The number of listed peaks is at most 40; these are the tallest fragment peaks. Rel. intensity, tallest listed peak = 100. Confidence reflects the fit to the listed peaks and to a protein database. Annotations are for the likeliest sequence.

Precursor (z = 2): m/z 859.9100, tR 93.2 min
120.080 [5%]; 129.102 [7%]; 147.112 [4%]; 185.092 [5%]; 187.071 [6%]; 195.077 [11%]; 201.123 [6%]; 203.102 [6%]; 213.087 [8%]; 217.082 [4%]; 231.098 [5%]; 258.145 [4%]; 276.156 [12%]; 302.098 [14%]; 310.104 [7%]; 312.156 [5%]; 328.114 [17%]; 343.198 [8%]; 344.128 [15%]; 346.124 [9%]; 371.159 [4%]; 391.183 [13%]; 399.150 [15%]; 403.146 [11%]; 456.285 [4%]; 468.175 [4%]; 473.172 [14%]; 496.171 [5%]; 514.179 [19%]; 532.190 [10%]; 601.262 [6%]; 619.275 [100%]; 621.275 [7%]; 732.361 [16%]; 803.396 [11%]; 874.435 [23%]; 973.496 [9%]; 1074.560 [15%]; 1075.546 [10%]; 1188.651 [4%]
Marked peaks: y1-18 129.102; y1 147.112; int. DA 187.071; int. TV 201.123; a2 203.102; b2-18 213.087; int. TD 217.082; b2 231.098; y2-18 258.145; y2 276.156; int. DAD 302.098; b3-18 328.114; int. TVAA 343.198; int. PMD 344.128; b3 346.124; y3 391.183; b4-18 399.150; int. TDAD 403.146; int. PMDE 473.172; b5-18 514.179; b5 532.190; y5-18 601.262; y5 619.275; y6 732.361; y7 803.396; y8 874.435; y9 973.496; y10 1074.560
Top candidate: ETDADITVAALPMDEK
Match probability: 99%
Monoisotopic mass: 1717.8080 Da; Precursor error: -1.5 ppm; Backbone bonds with an ion: 12 of 15; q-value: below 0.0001; Residues the ladder does not order: E1-T2, A4-D5, P12-M13

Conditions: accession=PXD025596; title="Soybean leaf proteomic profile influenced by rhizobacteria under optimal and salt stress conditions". Origin (species): Glycine max. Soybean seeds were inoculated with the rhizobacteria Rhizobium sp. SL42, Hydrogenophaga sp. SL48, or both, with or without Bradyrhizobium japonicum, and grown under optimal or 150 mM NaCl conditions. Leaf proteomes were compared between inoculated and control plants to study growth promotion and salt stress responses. Sample details: material: leaf; setting: growth chamber, vermiculite; time: 28 days after planting. For digestion, trypsin was used. The instrument in this experiment was Q Exactive HF.